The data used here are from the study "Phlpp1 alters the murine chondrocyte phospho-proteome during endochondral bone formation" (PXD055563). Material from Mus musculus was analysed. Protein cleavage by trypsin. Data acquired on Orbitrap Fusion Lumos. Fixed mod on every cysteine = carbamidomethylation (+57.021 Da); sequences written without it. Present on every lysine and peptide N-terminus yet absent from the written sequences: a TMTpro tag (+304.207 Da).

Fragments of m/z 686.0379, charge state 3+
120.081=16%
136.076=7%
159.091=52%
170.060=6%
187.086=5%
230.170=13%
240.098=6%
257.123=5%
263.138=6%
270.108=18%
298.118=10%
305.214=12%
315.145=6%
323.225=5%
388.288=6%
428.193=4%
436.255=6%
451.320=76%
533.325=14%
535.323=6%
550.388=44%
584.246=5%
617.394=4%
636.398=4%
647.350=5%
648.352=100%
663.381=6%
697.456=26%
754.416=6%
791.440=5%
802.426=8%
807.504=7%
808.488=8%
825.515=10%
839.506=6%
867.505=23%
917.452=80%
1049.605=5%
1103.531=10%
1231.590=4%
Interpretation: EVDPGDWQQFVK
Match probability: 99%
Modifications: only the fixed ones
Theoretical neutral mass: 2055.0922 Da
Error: -0.2 ppm
Protein match: Nucleolar pre-ribosomal-associated protein 1 (Urb1, Q571H0)
Fragment annotation:
120.081 imm F
159.091 imm W
257.123 int. QQ
270.108 int. DPG
305.214 tag ion
315.145 int. WQ
451.320 y1
533.325 b2
550.388 y2
584.246 int. PGDWQ
647.350 y8-H2O++
648.352 b3
697.456 y3
802.426 b5
807.504 y4-H2O
808.488 y4-NH3
825.515 y4
917.452 b6
1103.531 b7
1231.590 b8